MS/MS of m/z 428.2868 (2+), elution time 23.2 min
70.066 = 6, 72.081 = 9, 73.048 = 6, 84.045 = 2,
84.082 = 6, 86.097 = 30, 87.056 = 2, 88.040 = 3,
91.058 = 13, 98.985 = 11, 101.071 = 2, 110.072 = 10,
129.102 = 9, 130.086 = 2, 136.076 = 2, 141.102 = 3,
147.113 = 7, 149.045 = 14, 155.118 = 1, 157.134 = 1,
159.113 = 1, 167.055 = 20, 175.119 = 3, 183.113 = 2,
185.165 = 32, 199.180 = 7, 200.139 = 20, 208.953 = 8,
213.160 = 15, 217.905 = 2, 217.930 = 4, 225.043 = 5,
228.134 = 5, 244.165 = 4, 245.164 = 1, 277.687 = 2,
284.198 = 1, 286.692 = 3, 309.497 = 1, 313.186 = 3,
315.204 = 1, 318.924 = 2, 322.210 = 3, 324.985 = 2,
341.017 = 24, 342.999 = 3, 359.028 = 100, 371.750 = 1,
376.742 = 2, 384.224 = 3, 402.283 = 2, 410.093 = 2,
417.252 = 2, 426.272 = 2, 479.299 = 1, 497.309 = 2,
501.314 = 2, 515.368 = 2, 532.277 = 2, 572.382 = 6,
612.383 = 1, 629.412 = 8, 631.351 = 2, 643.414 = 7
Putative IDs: {"VIAPSKIK": "85%", "something else": "15%"}
Mods: none
Share of listed intensity explained: 32%
Bonds covered: 3 of 7
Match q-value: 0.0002
Measured neutral mass: 854.559 Da
Residues whose order the peaks leave open: V1-I2, P4-I7
Peak annotations:
70.066 = 6 (imm P), 72.081 = 9 (imm V), 73.048 = 6 (unknown), 84.045 = 2 (unknown),
84.082 = 6 (imm K-NH3), 86.097 = 30 (imm L/I), 87.056 = 2 (unknown), 88.040 = 3 (unknown),
91.058 = 13 (unknown), 98.985 = 11 (unknown), 101.071 = 2 (unknown), 110.072 = 10 (unknown),
129.102 = 9 (y1-H2O), 130.086 = 2 (y1-NH3), 136.076 = 2 (unknown), 141.102 = 3 (unknown),
147.113 = 7 (y1), 149.045 = 14 (unknown), 155.118 = 1 (unknown), 157.134 = 1 (unknown),
159.113 = 1 (unknown), 167.055 = 20 (unknown), 175.119 = 3 (unknown), 183.113 = 2 (unknown),
185.165 = 32 (a2), 199.180 = 7 (unknown), 200.139 = 20 (unknown), 208.953 = 8 (unknown),
213.160 = 15 (b2), 217.905 = 2 (unknown), 217.930 = 4 (unknown), 225.043 = 5 (unknown),
228.134 = 5 (unknown), 244.165 = 4 (unknown), 245.164 = 1 (unknown), 277.687 = 2 (y5-H2O^2),
284.198 = 1 (b3), 286.692 = 3 (y5^2), 309.497 = 1 (unknown), 313.186 = 3 (internal PSK),
315.204 = 1 (unknown), 318.924 = 2 (unknown), 322.210 = 3 (y6^2), 324.985 = 2 (unknown),
341.017 = 24 (unknown), 342.999 = 3 (unknown), 359.028 = 100 (unknown), 371.750 = 1 (unknown),
376.742 = 2 (unknown), 384.224 = 3 (internal APSK), 402.283 = 2 (unknown), 410.093 = 2 (unknown),
417.252 = 2 (unknown), 426.272 = 2 (internal PSKI), 479.299 = 1 (unknown), 497.309 = 2 (unknown),
501.314 = 2 (unknown), 515.368 = 2 (unknown), 532.277 = 2 (unknown), 572.382 = 6 (y5),
612.383 = 1 (unknown), 629.412 = 8 (unknown), 631.351 = 2 (unknown), 643.414 = 7 (y6)

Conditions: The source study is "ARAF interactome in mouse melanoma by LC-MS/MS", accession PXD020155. Derived from Mus musculus. The study asks which proteins bind ARAF in NRAS-mutated mouse melanoma cells. Endogenous ARAF was immunoprecipitated from ARAF-only cells (BRAF and CRAF double knockout, 5 replicates) and from control cells with shRNA knockdown of ARAF (4 replicates). The immune complexes were compared by label-free quantitative LC-MS/MS. Recorded for this sample: strain: NRAS-mutated mouse melanoma cells; material: cultured melanoma cells; medium: HAM F-12 with 10% fetal bovine serum; extract: anti-ARAF immunoprecipitation, on-bead tryptic digest. The peptides come from proteins digested with trypsin. How were the spectra acquired? On Q Exactive HF-X, using HCD.